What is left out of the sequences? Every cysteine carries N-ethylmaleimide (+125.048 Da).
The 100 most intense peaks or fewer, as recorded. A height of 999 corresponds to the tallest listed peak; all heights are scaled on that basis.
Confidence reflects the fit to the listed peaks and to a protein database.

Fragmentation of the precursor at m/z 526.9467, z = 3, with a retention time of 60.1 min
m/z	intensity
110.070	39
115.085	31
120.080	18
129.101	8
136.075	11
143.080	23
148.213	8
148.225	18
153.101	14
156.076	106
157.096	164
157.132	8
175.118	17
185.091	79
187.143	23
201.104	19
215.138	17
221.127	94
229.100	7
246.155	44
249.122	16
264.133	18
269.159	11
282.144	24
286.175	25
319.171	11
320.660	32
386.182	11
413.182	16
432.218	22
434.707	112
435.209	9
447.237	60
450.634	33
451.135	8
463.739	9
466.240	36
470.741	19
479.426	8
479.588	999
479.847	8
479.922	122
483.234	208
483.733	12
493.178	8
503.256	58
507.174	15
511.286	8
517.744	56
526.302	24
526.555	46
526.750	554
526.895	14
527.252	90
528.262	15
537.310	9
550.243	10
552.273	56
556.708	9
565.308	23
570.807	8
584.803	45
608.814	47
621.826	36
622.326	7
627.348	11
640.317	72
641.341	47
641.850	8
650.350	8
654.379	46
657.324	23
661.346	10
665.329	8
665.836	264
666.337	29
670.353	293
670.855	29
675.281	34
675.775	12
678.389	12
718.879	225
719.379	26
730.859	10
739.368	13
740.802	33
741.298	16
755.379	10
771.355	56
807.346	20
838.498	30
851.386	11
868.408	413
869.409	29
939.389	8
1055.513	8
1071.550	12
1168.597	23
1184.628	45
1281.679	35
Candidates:
1. AAPPSLRPYDELLH	75%
2. another sequence or form	25%
What each peak is:
  156.076 y1
  269.159 y2
  511.286 y4
  621.826 y10^2
  670.353 y11^2
  447.237 y11^3
  718.879 y12^2
  479.588 y12^3
  143.080 b2
  771.355 y6-18
  386.182 y6-18^2
  868.408 y7-18
  434.707 y7-18^2
  661.346 y11-18^2
  319.171 b4-18
  115.085 a2
  264.133 int. PPS-18
  282.144 int. PPS
  110.070 Imm-H
  136.075 Imm-Y
  435.209 y7-18^2 M+1
  479.922 y12^3 M+1
  622.326 y10^2 M+1
  670.855 y11^2 M+1
  719.379 y12^2 M+1
  869.409 y7-18 M+1

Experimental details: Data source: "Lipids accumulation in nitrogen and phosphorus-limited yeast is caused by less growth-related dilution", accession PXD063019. The study's record names Yarrowia lipolytica and Rhodotorula toruloides. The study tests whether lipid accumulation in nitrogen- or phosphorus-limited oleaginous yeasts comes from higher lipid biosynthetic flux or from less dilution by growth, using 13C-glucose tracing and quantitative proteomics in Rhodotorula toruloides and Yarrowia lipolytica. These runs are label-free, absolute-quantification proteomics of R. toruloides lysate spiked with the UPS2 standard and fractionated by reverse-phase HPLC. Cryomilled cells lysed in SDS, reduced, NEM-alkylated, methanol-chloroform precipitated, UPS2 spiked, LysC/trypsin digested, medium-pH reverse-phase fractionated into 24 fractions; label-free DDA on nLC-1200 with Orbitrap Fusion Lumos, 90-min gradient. Sample details: strain: IFO0880; material: cells; method: label-free data-dependent acquisition, Orbitrap Fusion Lumos. Digest: trypsin. Spectra were acquired by HCD fragmentation.